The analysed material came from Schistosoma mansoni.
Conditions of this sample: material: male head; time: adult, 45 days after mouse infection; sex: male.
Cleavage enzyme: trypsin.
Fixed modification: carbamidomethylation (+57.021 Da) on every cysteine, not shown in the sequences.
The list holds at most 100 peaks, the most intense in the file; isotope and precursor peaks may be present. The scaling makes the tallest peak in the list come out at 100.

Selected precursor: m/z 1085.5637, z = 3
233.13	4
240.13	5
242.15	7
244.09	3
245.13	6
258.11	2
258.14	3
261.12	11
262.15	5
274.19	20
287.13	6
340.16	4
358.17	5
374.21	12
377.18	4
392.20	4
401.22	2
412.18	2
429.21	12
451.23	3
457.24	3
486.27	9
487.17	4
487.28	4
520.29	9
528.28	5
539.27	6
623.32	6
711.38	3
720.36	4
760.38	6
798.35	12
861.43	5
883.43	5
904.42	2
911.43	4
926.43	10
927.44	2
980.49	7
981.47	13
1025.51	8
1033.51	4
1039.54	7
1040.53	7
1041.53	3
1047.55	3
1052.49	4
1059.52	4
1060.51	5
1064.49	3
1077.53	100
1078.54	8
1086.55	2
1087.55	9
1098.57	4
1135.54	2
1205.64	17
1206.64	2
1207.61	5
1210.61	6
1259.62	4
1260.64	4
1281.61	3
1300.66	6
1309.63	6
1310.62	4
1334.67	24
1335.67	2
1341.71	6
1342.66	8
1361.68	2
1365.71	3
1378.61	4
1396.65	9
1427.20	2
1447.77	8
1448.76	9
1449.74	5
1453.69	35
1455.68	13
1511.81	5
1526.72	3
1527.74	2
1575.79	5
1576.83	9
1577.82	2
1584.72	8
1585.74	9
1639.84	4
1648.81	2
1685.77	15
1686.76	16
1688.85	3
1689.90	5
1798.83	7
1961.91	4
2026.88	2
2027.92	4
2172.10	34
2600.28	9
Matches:
- AASQAVKPFFYQDILQLEKPPYAETPFR: firm
Molecular formula: C154H228N36O42; Precursor error: -3.7 ppm; Matched intensity: 41%; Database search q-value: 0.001; Observed mass: 3253.669 Da; Cleavage: one end was not made by the enzyme
Peak annotations: 520.29 (y_4), 720.36 (y_6), 883.43 (y_7), 980.49 (y_8), 1077.53 (y_9), 539.27 (y_9^2+), 1205.64 (y_10), 1334.67 (y_11), 1447.77 (y_12), 1575.79 (y_13), 358.17 (b_4), 429.21 (b_5), 528.28 (b_6), 1047.55 (b_10), 1210.61 (b_11), 1453.69 (b_13), 1059.52 (y_9-H2O), 1060.51 (y_9-NH3), 340.16 (b_4-H2O), 412.18 (b_5-NH3), 287.13 (internal-ASQ), 392.20 (internal-PFF), 486.27 (internal-KPPY), 798.35 (internal-PFFYQD), 1078.54 (y_9 isotope), 1206.64 (y_10 isotope), 1335.67 (y_11 isotope)